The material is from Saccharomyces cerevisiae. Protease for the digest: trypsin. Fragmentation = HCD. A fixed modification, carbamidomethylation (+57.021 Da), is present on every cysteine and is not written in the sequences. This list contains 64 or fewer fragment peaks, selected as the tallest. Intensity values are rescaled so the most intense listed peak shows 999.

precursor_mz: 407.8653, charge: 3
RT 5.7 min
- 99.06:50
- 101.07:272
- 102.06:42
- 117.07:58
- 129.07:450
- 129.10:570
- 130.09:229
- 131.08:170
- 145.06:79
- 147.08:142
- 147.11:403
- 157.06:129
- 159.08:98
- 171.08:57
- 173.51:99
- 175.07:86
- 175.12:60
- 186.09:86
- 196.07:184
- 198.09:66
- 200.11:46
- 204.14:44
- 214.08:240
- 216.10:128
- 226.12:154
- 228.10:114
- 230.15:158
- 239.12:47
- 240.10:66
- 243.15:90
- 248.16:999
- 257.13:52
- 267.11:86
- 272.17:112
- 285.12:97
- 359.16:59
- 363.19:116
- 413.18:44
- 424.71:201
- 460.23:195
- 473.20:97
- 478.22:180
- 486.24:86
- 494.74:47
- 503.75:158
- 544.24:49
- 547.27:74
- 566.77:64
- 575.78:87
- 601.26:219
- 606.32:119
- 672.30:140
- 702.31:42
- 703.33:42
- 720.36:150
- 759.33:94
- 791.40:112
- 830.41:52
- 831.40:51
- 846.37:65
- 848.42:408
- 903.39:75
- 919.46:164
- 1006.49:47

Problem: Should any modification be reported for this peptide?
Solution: Nope.

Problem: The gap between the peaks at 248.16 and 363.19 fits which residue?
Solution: The residue matching the gap of 115.03 is aspartate (D), residue mass 115.03.

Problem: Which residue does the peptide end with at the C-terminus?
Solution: Residue: lysine (K).

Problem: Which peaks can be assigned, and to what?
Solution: y1 at 147.11 | y2 at 248.16 | y3 at 363.19 | y4 at 478.22 | y5 at 606.32 | y6 at 720.36 | y7 at 791.40 | y8 at 848.42 | y8^2 at 424.71 | y9 at 919.46 | y9^2 at 460.23 | y10 at 1006.49 | y10^2 at 503.75 | y11^2 at 547.27 | y12^2 at 575.78 | b2 at 129.07 | b3 at 216.10 | y1-H2O at 129.10 | y1-NH3 at 130.09 | y2-H2O at 230.15 | y6-NH3 at 703.33 | y8-H2O at 830.41 | y8-NH3 at 831.40 | y10-H2O^2 at 494.74 | y12-H2O^2 at 566.77 | b3-H2O at 198.09 | b4-H2O at 285.12 | b6-H2O at 413.18 | a2 at 101.07 | internal GS-CO at 117.07 | internal SA-CO at 131.08 | internal GS at 145.06 | internal SS-CO at 147.08 | internal SS-H2O at 157.06 | internal SA at 159.08 | internal SS at 175.07 | internal AN at 186.09 | internal AGA at 200.11 | internal NK at 243.15 | internal KDD at 359.16 | internal NKDD at 473.20

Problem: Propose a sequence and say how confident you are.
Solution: AGSSAGANKDDTK
P(correct): 0.99

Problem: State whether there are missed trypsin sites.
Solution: 1, C-terminal to K9.

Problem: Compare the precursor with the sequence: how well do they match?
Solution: The theoretical m/z is 407.8617, which gives an error of +8.8 ppm.

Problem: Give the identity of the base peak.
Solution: The peak at m/z 248.16 comes from y2, that is, the last 2 residues (TK), charge 1+.